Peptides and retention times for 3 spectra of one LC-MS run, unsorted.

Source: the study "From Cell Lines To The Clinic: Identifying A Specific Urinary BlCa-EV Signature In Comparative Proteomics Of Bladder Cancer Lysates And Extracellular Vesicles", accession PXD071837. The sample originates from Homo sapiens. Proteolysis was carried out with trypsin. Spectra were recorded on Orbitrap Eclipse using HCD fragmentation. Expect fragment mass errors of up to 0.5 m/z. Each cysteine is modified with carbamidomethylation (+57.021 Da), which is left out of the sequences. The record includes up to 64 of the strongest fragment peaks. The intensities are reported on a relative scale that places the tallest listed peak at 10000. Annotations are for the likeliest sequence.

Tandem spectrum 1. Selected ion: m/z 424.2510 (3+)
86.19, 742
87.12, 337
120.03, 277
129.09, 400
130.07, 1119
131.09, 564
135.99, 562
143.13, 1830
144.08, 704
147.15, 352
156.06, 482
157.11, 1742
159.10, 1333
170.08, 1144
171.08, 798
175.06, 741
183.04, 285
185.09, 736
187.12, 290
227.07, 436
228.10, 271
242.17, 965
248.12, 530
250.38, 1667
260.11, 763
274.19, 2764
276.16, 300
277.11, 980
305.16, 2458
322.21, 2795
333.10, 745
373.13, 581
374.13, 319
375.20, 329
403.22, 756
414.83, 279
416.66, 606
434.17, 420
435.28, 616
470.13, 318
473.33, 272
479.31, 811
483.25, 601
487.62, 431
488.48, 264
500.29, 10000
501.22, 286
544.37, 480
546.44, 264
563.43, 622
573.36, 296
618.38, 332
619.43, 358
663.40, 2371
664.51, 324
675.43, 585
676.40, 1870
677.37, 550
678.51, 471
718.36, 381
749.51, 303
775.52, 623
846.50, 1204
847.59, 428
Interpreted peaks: 130.07 is y1-NH3, 147.15 is y1, 242.17 is y2-H2O, 260.11 is y2, 373.13 is y3, 414.83 is y8^2+, 479.31 is y9^2+, 500.29 is b5, 501.22 is b5 iso1, 544.37 is y5
Call: LSIEGNIGNILK (0.99)
Eluted at 35.7 min

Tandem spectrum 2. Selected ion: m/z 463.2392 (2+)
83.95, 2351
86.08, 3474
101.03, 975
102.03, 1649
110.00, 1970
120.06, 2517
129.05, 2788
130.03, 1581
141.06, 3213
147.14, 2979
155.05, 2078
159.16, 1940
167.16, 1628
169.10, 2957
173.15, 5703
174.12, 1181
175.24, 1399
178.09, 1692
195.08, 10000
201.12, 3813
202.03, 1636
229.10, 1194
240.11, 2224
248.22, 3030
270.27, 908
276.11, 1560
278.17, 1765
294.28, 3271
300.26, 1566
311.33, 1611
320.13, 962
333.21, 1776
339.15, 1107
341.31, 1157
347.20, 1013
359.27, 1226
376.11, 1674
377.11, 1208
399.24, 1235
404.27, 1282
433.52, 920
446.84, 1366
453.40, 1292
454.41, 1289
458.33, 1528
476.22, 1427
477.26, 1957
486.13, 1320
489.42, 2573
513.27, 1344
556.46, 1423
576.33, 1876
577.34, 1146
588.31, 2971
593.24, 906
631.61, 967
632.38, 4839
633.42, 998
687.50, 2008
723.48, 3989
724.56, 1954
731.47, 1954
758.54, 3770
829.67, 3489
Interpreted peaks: 110.00 is imm. H, 147.14 is y1, 159.16 is imm. W, 167.16 is a2, 195.08 is b2, 276.11 is b3-H2O, 294.28 is b3, 333.21 is y2, 404.27 is y3, 632.38 is y5, 633.42 is y5 iso1, 731.47 is y6
Call: GHVPMAWK (0.99)
Eluted at 25.8 min

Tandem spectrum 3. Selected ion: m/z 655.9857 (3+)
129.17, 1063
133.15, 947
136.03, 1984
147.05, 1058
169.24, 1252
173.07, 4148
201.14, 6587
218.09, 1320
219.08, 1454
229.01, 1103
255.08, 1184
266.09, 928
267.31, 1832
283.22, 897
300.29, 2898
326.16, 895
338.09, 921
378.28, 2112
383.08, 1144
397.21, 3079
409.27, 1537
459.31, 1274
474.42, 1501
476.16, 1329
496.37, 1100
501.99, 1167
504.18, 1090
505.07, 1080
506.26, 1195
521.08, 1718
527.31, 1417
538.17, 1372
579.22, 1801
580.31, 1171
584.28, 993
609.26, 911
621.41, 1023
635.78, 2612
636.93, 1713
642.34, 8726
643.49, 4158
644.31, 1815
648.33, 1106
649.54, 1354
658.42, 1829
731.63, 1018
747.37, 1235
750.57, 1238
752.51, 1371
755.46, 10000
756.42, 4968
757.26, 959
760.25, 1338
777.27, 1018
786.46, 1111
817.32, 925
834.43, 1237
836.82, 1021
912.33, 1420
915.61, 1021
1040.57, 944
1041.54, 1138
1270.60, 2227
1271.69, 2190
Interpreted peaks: 129.17 is y1-H2O, 147.05 is y1, 173.07 is a2, 201.14 is b2, 218.09 is y2, 300.29 is b3, 378.28 is y7^2+, 397.21 is b4, 501.99 is y9^2+, 635.78 is y12^2+, 658.42 is y6, 755.46 is y7, 756.42 is y7 iso1, 915.61 is y8, 1270.60 is y12, 1271.69 is y12 iso1
Call: SIVPAPMPGNSCPPEVDAK (0.99)
Eluted at 71.2 min